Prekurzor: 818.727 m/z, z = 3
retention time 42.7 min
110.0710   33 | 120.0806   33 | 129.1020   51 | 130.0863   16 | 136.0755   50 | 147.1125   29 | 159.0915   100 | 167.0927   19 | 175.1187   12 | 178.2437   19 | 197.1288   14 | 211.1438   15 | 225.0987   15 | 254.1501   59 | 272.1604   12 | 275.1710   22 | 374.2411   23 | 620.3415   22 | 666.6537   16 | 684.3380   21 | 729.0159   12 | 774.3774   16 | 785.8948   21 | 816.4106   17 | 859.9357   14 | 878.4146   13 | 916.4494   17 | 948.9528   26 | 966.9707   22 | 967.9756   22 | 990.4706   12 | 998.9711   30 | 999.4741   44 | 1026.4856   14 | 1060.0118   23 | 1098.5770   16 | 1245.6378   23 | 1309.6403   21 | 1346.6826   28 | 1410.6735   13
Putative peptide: GTLWTNFSHTFGNLH[Carbamidomethyl]YM[Oxidation]VGAK, 90%
Explained intensity: 73% | Bonds covered: 10 of 20 | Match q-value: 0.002 | Neutral mass: 2453.159 Da | Order taken from the database: G1-L3, T5-S8, F11-L14, Y16-M17, G19-A20
Peak assignments: H immonium (110.0710), F immonium (120.0806), y1-H2O (129.1020), y1-NH3 (130.0863), Y immonium (136.0755), y1 (147.1125), W immonium (159.0915), int SH (225.0987), b3-H2O (254.1501), b3 (272.1604), y3 (275.1710), y4 (374.2411), y6-CH4SO (620.3415), y6 (684.3380), y13++ (774.3774), y7 (878.4146), y17-CH4SO++ (966.9707), y17-NH3++ (990.4706), y17++ (998.9711), y17++ 13C (999.4741), b9-H2O (1026.4856), y11-CH4SO (1245.6378), y11 (1309.6403), y12-CH4SO (1346.6826), y12 (1410.6735)

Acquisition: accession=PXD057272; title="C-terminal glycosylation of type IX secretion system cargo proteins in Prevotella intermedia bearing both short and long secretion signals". Taxon: Prevotella intermedia ATCC 25611 = DSM 20706. Sample conditions: strain: ATCC 25611; medium: brain-heart infusion and tryptic soy broth with hemin, vitamin K and cysteine; time: 24 h growth. Enzymatic digestion was performed using trypsin. Source instrument: Orbitrap Fusion Lumos.